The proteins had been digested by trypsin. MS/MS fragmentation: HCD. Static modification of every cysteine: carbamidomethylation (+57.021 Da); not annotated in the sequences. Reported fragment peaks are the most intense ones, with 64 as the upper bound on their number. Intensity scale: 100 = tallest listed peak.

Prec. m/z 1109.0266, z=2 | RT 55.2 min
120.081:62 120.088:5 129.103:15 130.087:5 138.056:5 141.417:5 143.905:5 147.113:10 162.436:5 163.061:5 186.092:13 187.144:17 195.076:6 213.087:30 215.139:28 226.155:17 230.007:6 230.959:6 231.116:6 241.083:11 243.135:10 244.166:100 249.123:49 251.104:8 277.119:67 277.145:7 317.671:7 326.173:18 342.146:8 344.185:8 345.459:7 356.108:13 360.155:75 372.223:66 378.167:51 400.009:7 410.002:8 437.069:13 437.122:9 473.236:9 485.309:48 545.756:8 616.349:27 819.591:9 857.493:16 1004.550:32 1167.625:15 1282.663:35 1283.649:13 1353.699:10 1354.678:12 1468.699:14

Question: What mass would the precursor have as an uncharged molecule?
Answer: That works out to 2216.039 Da: (m/z − 1.00728) × 2.

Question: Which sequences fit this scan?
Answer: FETLEEDAN[Deamidated]YFLQMIGAPK
Estimated confidence: 0.99
Alternative assignments: nothing close

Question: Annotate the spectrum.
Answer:
120.081,imm(F)
129.103,y1-H2O
130.087,y1-NH3
147.113,y1
187.144,int. TL-CO
215.139,int. TL
226.155,y2-H2O
243.135,int. LE
244.166,y2
249.123,a2
277.119,b2
326.173,int. ETL-H2O
344.185,int. ETL
360.155,b3-H2O
372.223,y4
378.167,b3
473.236,b4-H2O
485.309,y5
616.349,y6
857.493,y8
1167.625,y10
1282.663,y11
1353.699,y12

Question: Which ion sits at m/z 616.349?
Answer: The m/z 616.349 peak is y6, meaning the last 6 residues (MIGAPK), charge 1+.

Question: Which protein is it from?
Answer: Carbohydrate sulfotransferase 9 (CHST9, Q7L1S5), residues 370 to 388.

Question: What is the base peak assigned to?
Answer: What appears at m/z 244.166 is y2, namely the last 2 residues (PK), charge 1+.